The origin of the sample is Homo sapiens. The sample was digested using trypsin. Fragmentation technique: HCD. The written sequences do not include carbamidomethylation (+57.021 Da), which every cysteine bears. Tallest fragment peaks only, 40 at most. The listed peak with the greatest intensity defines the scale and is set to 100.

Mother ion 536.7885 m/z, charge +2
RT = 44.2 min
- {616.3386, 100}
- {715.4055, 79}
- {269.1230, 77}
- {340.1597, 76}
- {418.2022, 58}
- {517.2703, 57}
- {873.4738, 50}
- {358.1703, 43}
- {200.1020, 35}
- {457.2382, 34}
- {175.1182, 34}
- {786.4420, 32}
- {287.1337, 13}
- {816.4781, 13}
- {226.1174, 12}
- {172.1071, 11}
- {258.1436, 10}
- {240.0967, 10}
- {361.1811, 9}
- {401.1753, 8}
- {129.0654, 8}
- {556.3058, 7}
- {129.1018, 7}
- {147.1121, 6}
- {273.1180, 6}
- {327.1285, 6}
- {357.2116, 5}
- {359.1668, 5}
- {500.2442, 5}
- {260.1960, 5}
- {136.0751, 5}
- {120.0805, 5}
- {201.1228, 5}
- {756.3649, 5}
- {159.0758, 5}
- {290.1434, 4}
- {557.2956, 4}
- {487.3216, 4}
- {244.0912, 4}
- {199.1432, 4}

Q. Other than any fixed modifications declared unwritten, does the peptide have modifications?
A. Yes, it bears carbamylation on the N-terminus.

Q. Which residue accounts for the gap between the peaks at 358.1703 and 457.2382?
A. With a residue mass of 99.0684, valine (V) matches the gap of 99.0679.

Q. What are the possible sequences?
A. (carb)-GVSAVVVGADR
Reliability: firm, 99%
Next best: none

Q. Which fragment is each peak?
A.
616.34	y6
715.41	y7
269.12	b3-H2O
340.16	b4-H2O
418.20	y4
517.27	y5
873.47	y9
358.17	b4
200.10	b2
457.24	b5
175.12	y1
786.44	y8
287.13	b3
172.11	a2
258.14	internal VSA
361.18	y3
401.18	y4-NH3
129.07	internal GA
556.31	b6
273.12	y2-NH3
357.21	internal VSAV
500.24	y5-NH3
159.08	internal SA
290.14	y2
244.09	internal GAD
199.14	internal VV

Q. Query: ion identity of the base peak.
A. m/z 616.3386 is labelled y6, which refers to the last 6 residues (VVGADR), charge 1+.